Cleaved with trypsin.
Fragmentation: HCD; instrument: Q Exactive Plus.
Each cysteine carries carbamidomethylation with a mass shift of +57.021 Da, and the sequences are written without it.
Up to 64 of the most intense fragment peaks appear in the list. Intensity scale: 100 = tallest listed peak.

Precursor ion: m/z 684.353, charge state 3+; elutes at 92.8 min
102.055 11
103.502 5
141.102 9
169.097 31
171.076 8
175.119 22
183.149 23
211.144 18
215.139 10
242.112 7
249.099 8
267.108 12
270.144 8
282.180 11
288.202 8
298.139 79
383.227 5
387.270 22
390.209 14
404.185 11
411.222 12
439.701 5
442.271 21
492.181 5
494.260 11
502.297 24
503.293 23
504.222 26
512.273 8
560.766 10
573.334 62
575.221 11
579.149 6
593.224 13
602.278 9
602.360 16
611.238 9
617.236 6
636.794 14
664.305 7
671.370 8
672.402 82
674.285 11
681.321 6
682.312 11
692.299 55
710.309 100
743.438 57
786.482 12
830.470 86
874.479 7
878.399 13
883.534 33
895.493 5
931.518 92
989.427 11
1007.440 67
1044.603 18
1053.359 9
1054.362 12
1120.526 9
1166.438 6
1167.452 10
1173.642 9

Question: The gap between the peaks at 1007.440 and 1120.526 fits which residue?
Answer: Taking the difference yields 113.086, in agreement with leucine or isoleucine (L/I), residue mass 113.084.

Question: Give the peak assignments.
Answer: 102.06 [a(1)], 141.10 [internal PA-28], 169.10 [internal PA], 175.12 [y(1)], 215.14 [internal IT], 249.10 [b(2)-18], 267.11 [b(2)], 288.20 [y(2)], 298.14 [internal PAE], 387.27 [y(3)], 404.19 [b(8)^2], 411.22 [internal PAEI], 439.70 [b(9)^2], 492.18 [b(5)-18], 502.30 [y(4)], 504.22 [b(10)^2], 512.27 [internal PAEIT], 560.77 [b(11)^2], 573.33 [y(5)], 593.22 [b(6)-18], 602.28 [b(12)-18^2], 611.24 [b(6)], 671.37 [y(13)^2], 672.40 [y(6)], 681.32 [b(14)-18^2], 682.31 [a(7)], 692.30 [b(7)-18], 710.31 [b(7)], 743.44 [y(7)], 830.47 [y(8)], 878.40 [b(9)], 931.52 [y(9)], 989.43 [b(10)-18], 1007.44 [b(10)], 1044.60 [y(10)], 1120.53 [b(11)], 1173.64 [y(11)]

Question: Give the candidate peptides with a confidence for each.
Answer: EHGADTVPAEITSAVADVLR, 99%

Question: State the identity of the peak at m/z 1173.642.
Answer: m/z: 1173.642 | Ion: y(11) | Description: the last 11 residues (EITSAVADVLR), charge 1+

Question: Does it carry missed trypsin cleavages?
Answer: Missed cleavages: none.

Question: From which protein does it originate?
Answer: HTH La-type RNA-binding domain-containing protein (Mp_1g04820, A0AAF6ALK2), residues 64 to 83; number of other genes with the same peptide: 1.